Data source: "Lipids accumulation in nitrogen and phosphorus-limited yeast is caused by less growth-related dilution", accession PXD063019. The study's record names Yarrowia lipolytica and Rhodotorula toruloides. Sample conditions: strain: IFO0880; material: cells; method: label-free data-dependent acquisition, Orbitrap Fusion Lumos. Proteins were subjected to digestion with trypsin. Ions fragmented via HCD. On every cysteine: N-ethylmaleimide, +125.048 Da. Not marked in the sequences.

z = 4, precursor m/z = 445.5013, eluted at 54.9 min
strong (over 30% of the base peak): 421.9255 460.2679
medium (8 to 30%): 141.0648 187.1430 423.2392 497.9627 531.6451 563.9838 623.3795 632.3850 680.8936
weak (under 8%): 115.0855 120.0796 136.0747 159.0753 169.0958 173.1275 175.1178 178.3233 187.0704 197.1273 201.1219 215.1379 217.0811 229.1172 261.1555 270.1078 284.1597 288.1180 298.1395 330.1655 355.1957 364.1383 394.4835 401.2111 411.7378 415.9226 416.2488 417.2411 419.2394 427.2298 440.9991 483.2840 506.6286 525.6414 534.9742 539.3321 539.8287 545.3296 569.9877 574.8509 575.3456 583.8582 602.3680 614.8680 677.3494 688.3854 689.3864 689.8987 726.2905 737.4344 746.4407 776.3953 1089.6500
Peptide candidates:
- ADTLDPALLRPGRLDR: fairly high, 90%
Molecular formula: C76H131N25O24
Explained intensity: 73%
Bond coverage: 7 of 15
Neutral mass: 1777.976 Da
Order not shown by the fragments: A7-D15
Matched peaks:
a2	159.0753
internal-PA	169.0958
y1	175.1178
b2	187.0704
internal-TL-CO	187.1430
internal-TL-H2O	197.1273
internal-LD-CO	201.1219
internal-TL	215.1379
internal-DT	217.0811
internal-LD	229.1172
b3-H2O	270.1078
b3	288.1180
internal-DTL	330.1655
y11^3+	421.9255
parent-H2O^4+	440.9991
y12^3+	460.2679
y8-NH3^2+	483.2840
y13^3+	497.9627
y14^3+	531.6451
y9-H2O^2+	539.3321
y9-NH3^2+	539.8287
y15^3+	569.9877
y10-H2O^2+	574.8509
y10-NH3^2+	575.3456
y10^2+	583.8582
y11-H2O^2+	623.3795
y11^2+	632.3850
y12-H2O^2+	680.8936
y12^2+	689.8987
y13-H2O^2+	737.4344
y13^2+	746.4407